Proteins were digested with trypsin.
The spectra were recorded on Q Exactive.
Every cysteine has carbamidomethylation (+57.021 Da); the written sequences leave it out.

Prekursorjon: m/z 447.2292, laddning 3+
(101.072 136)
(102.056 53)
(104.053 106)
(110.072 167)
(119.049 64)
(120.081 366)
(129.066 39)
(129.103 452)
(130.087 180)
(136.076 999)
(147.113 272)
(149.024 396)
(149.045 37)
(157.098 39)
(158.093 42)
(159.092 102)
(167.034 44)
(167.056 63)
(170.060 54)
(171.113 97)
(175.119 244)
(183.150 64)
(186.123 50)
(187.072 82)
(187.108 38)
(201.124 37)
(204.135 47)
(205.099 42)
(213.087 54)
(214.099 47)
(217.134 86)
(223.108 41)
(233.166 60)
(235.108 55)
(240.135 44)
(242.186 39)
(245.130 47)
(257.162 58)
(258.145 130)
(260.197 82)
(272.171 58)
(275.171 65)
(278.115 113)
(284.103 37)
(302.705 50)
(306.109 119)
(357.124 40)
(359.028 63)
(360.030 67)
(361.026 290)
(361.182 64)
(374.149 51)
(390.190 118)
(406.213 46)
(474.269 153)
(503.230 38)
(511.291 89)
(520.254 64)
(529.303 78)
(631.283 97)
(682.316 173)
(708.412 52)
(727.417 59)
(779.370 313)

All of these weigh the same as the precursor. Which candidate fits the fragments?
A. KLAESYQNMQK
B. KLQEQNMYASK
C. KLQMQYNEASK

The answer is A. How many b and y ions match? 6 for A, 2 for B and 2 for C.

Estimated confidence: near certain
Ion assignments: imm. Y 136.076 | y1-H2O 129.103 | y1 147.113 | y1-NH3 130.087 | imm. Q 101.072 | y2-NH3 258.145 | imm. M 104.053 | y5-NH3 631.283 | b5-H2O 511.291 | b5 529.303 | y2 275.171 | y4 520.254 | y2-H2O 257.162 | imm. E 102.056 | int. QNM 374.149 | y3 406.213 | b2 242.186 | y4-NH3 503.230